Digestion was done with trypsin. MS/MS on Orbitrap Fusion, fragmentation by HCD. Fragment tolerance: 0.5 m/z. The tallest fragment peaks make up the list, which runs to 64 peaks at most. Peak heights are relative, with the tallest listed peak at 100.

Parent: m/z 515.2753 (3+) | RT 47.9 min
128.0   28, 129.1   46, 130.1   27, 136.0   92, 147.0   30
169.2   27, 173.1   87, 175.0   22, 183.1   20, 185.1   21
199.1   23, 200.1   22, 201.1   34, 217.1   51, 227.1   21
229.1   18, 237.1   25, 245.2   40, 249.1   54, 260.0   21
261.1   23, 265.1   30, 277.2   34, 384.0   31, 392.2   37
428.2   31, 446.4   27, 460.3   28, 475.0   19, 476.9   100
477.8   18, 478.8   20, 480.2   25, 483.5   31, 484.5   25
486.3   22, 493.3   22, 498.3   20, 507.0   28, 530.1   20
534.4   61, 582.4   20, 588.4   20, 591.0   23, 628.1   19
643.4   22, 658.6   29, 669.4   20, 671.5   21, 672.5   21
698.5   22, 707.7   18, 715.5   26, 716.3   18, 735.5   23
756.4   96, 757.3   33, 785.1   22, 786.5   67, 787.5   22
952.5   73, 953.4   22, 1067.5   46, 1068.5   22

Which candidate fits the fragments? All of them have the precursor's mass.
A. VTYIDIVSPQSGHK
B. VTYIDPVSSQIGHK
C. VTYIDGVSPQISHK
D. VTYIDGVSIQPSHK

B

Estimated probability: 0.99
Explained peaks: 129.1 y1-H2O, 136.0 Y immonium, 147.0 y1, 173.1 a2, 183.1 b2-H2O, 201.1 b2, 428.2 y8++, 476.9 y9++, 534.4 y10++, 582.4 y5 or y11-NH3++, 591.0 y11++, 669.4 y6, 672.5 y12++, 756.4 y7, 757.3 y7 13C, 952.5 y9, 953.4 y9 13C, 1067.5 y10, 1068.5 y10 13C